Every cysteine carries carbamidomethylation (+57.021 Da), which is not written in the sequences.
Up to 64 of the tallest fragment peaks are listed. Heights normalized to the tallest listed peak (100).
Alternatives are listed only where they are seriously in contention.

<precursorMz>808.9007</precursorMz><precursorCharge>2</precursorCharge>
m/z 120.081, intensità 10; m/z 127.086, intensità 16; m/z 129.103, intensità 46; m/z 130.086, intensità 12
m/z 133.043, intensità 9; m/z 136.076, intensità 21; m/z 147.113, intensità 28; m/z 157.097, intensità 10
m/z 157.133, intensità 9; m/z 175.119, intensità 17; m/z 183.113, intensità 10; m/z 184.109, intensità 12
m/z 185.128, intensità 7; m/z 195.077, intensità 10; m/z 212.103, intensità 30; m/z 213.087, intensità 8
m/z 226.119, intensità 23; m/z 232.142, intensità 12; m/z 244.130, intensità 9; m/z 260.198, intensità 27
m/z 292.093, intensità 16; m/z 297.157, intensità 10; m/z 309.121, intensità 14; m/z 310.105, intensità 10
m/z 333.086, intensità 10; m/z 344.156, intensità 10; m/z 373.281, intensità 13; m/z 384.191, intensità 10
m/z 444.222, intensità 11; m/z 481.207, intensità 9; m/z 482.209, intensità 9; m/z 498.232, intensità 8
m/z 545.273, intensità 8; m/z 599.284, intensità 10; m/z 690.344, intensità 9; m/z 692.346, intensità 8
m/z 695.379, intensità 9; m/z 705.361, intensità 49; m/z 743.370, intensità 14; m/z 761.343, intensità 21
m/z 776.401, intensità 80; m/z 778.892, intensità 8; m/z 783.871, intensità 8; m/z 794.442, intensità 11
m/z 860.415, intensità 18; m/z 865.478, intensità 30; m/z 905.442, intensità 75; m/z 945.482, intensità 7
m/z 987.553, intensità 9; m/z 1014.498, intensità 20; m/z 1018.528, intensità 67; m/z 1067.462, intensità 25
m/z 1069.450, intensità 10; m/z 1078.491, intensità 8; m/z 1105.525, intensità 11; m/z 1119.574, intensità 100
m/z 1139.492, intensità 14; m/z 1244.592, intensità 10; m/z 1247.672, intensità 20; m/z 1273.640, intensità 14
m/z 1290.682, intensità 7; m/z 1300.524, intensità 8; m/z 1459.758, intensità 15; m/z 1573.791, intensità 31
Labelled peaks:
129.103	y1-H2O
130.086	y1-NH3
133.043	imm C(cam)
147.113	y1
184.109	a2
195.077	b2-NH3
212.103	b2
213.087	internal PD
260.198	y2
309.121	b3-H2O
310.105	b3-NH3
333.086	internal GCD
373.281	y3
384.191	internal PDK[Carbamyl]
444.222	y8-H2O²⁺
481.207	b4-NH3
498.232	b4
599.284	b5
705.361	y6
743.370	y13-NH3²⁺
776.401	y7
905.442	y8
1018.528	y9
1119.574	y10
1273.640	y11-NH3
1290.682	y11
Likeliest peptide: NPDK[Carbamyl]TLEAGCDILK [fairly high]
Modified residues: carbamylation on K4
Formula: C67H113N19O25S
Monoisotopic mass: 1615.7876 Da
Share of listed intensity explained: 57%
Protein match: Beta sliding clamp (TUM16652_31070, A0ABD0BTE7)
Protein positions: 251-264
Precursor neutral mass: 1615.787 Da
Residues the ladder does not order: N1-P2, G9-D11

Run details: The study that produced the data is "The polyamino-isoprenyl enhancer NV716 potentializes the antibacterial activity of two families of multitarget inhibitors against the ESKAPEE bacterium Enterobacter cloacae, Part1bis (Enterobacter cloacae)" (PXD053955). The material is from Enterobacter cloacae. The sample: strain: ATCC 23355; material: cell lysate; extract: streptavidin enrichment of click-labelled proteins. Digestion enzyme: trypsin. Run on Q Exactive Plus. Fragments with a clear isotope pattern were recalculated as singly charged ions.